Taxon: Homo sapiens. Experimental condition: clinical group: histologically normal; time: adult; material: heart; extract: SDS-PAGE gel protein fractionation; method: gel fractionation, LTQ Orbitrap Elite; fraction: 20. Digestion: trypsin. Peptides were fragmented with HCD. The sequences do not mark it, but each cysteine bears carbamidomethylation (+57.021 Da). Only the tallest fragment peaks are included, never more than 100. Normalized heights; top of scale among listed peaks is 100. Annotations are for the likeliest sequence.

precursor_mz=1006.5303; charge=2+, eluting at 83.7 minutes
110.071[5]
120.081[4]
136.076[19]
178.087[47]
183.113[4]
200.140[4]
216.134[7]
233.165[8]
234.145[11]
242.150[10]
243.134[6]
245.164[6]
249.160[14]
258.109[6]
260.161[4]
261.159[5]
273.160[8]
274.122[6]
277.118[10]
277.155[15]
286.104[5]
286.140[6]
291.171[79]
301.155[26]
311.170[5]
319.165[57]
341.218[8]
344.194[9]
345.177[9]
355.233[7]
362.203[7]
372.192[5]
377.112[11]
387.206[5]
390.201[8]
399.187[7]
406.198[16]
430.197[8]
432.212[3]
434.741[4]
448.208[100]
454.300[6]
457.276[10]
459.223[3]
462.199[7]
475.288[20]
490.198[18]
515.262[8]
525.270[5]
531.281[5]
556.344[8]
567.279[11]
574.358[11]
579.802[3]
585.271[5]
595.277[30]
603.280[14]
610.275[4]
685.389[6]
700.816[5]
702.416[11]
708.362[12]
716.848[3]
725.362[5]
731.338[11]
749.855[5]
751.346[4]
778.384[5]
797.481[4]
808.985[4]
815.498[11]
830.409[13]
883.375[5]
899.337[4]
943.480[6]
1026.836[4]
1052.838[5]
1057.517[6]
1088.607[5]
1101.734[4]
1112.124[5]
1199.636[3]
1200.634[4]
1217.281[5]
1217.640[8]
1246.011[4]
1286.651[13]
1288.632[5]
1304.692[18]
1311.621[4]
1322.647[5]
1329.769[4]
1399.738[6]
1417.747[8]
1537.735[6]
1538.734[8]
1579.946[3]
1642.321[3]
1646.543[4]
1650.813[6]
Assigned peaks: imm(F) = 120.081, imm(Y) = 136.076, a1 = 178.087, y2-18 = 216.134, internal-FI-28 = 233.165, y2 = 234.145, internal-IQ = 242.150, internal-LE = 243.134, internal-FI = 261.159, internal-CI = 274.122, internal-EF = 277.118, a2 = 291.171, b2-18 = 301.155, b2 = 319.165, internal-IQV = 341.218, y3-18 = 344.194, y3-17 = 345.177, internal-IIQ = 355.233, y3 = 362.203, internal-LEF-18 = 372.192, internal-SEC = 377.112, internal-CII = 387.206, internal-LEF = 390.201, b3-18 = 430.197, b3 = 448.208, internal-IIQV = 454.300, y4-18 = 457.276, y4 = 475.288, internal-ISEC = 490.198, internal-CIIQ = 515.262, y5-18 = 556.344, a4 = 567.279, y5 = 574.358, b4 = 595.277, y6-17 = 685.389, y6 = 702.416, b5 = 708.362, y7-18 = 797.481, y7 = 815.498, y9 = 1088.607, y10-18 = 1199.636, y10-17 = 1200.634, y10 = 1217.640, y11 = 1304.692
Peptide: (ac)-YLEFISECIIQVLQSK
ID confidence: secure, 99%
PTMs: acetylation on the N-terminus
Error: +6.2 ppm
Share of listed intensity explained: 67%
Backbone bonds with an ion: 12 of 15
Protein match: Myoglobin (MB, P02144)
Order not shown by the fragments: Y1-L2, C8-I9, S15-K16